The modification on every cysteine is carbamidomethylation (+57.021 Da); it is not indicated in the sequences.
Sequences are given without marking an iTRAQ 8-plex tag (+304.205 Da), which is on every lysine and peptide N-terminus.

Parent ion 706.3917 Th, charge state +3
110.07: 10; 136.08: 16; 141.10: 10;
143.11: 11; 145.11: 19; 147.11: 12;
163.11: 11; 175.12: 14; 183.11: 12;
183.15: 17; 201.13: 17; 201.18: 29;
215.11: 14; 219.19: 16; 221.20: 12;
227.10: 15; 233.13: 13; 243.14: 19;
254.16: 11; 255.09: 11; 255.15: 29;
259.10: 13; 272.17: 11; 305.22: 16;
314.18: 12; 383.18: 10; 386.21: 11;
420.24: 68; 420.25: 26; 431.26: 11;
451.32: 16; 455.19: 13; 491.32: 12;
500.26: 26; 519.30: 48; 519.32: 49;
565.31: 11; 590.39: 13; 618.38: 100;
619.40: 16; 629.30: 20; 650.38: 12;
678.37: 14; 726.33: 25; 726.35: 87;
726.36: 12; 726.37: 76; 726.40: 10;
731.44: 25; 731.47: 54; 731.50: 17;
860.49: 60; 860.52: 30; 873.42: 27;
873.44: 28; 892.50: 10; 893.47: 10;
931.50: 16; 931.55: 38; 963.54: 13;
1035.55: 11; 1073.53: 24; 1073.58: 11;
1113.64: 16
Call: DVVIEALSLFPENNPR
Assignment confidence: 0.50
Also possible: DVVLEALSLFPENNPR (prob. 0.50)
These differ only by I and L, which have the same mass.
Fragment ions (top candidate):
mz,ion
175.12,y1
227.10,internal PE
255.15,y2-NH3
272.17,y2
386.21,y3
420.24,b1
491.32,a2
500.26,y4
519.30,b2
590.39,a3
618.38,b3
629.30,y5
726.35,y6
731.47,b4
860.49,b5
873.42,y7
931.55,b6
1073.53,y9
1113.64,b8-H2O

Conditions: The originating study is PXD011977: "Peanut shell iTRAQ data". organism=Arachis hypogaea. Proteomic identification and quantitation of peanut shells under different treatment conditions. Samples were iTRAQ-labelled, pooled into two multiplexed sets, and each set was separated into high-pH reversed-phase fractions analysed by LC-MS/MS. Recorded for this sample: run type: fraction series; material: shell; extract: high-pH reversed-phase peptide fraction; itraq channels: mixed treatment conditions. Proteins were cut into peptides with trypsin. Instrument: TripleTOF 5600.